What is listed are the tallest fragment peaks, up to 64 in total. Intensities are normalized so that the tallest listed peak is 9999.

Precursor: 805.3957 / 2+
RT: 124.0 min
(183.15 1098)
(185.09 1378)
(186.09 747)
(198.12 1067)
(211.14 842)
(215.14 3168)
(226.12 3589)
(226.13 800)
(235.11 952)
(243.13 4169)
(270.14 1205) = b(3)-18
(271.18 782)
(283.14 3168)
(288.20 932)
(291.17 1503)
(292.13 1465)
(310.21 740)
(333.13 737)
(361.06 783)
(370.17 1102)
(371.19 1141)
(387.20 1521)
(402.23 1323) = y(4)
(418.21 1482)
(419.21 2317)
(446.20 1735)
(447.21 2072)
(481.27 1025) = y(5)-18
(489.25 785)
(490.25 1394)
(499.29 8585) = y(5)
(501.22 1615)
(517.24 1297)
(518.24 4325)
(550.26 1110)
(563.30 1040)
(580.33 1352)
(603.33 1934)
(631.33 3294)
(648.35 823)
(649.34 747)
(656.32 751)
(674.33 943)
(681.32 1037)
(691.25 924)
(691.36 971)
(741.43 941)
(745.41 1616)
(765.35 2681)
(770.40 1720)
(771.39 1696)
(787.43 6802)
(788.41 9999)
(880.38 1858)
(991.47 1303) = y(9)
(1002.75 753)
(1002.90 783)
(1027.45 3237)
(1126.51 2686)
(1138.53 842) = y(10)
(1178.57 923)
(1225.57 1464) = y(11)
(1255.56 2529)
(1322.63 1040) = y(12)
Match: SSLPSFTDEFPPASK (0.90)
Chemical formula: C73H108N16O25
Precursor mass error: +6.0 ppm
Share of listed intensity explained: 14%
Source protein: o-succinylbenzoate synthase (menC, Q8KBE1)
Protein positions: 113-127
Precursor neutral mass: 1608.777 Da
Residues the ladder does not order: S1-L3, T7-F10, P12-K15
Probable co-eluting peptide: EIIEVFDNTYPDR (2+), giving b(2) 243.13 | y(3) 387.20 | y(4) 550.26 | y(6) 765.35 | y(7) 880.38 | y(8) 1027.45 | y(9) 1126.51 | y(10) 1255.56

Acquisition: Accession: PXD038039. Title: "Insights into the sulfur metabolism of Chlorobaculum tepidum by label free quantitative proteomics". Derived from Chlorobaculum tepidum TLS. Recorded for this sample: material: whole cell lysate; time: 20 hours post incubation. Proteins were digested with trypsin. Ions fragmented via HCD.